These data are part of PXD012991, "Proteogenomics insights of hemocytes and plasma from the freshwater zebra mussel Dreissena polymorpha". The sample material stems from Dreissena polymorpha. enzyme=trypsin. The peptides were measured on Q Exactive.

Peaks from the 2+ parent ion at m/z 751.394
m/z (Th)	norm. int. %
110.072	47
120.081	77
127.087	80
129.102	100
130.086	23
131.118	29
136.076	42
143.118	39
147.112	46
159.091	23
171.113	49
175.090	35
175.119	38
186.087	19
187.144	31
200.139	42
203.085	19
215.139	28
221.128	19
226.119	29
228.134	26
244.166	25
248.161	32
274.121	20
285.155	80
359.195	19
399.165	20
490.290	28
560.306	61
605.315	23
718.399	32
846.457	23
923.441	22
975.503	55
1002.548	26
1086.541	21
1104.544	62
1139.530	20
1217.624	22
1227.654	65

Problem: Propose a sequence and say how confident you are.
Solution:
* VANLEEQLDLETK	99%

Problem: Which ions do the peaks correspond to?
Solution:
147.11 y1+
248.16 y2+
490.29 y4+
605.32 y5+
718.40 y6+
846.46 y7+
975.50 y8+
1104.54 y9+
1217.62 y10+
171.11 b2+
285.16 b3+
129.10 y1-H2O+
130.09 y1-NH3+
359.20 y3-H2O+
1086.54 y9-H2O+
143.12 a2+

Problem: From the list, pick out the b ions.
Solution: b2 and b3.